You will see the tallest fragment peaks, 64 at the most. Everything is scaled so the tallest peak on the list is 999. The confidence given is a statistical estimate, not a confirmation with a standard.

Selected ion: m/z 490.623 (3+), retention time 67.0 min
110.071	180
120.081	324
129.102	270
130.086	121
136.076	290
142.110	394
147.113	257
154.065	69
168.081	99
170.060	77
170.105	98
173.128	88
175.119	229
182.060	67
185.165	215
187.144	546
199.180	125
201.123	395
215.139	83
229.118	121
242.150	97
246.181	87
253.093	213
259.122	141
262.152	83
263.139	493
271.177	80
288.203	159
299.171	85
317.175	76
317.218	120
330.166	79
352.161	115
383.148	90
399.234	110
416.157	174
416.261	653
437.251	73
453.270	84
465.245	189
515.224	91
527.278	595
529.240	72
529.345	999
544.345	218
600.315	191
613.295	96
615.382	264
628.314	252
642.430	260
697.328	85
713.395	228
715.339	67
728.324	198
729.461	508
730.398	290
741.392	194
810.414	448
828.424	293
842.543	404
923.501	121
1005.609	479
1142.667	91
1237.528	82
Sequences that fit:
1) LVDHYLSLLQLR, 99%
Chemical formula: C68H112N18O18
Bonds covered: 9 of 11
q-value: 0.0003
Neutral mass: 1468.847 Da
Stretches of unproven order: L1-D3
Fragment matches:
110.071	180 [immonium H]
120.081	324 [?]
129.102	270 [?]
130.086	121 [?]
136.076	290 [immonium Y]
142.110	394 [?]
147.113	257 [?]
154.065	69 [?]
168.081	99 [?]
170.060	77 [?]
170.105	98 [?]
173.128	88 [int(LS-CO)]
175.119	229 [y1]
182.060	67 [?]
185.165	215 [a2]
187.144	546 [?]
199.180	125 [?]
201.123	395 [int(LS)]
215.139	83 [?]
229.118	121 [?]
242.150	97 [int(LQ)]
246.181	87 [?]
253.093	213 [int(DH)]
259.122	141 [?]
262.152	83 [?]
263.139	493 [?]
271.177	80 [y2-NH3]
288.203	159 [y2]
299.171	85 [?]
317.175	76 [?]
317.218	120 [?]
330.166	79 [?]
352.161	115 [int(VDH)]
383.148	90 [?]
399.234	110 [y3-NH3]
416.157	174 [int(DHY)]
416.261	653 [y3]
437.251	73 [a4]
453.270	84 [?]
465.245	189 [b4]
515.224	91 [int(VDHY)]
527.278	595 [?]
529.240	72 [int(DHYL)]
529.345	999 [y4]
544.345	218 [?]
600.315	191 [a5]
613.295	96 [?]
615.382	264 [?]
628.314	252 [b5]
642.430	260 [y5]
697.328	85 [?]
713.395	228 [a6]
715.339	67 [?]
728.324	198 [?]
729.461	508 [y6]
730.398	290 [?]
741.392	194 [b6]
810.414	448 [b7-H2O]
828.424	293 [b7]
842.543	404 [y7]
923.501	121 [b8-H2O]
1005.609	479 [y8]
1142.667	91 [y9]
1237.528	82 [?]

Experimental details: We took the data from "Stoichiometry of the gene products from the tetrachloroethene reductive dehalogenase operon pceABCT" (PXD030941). Protein digestion was performed with trypsin. Analysis was carried out on Orbitrap Exploris 480.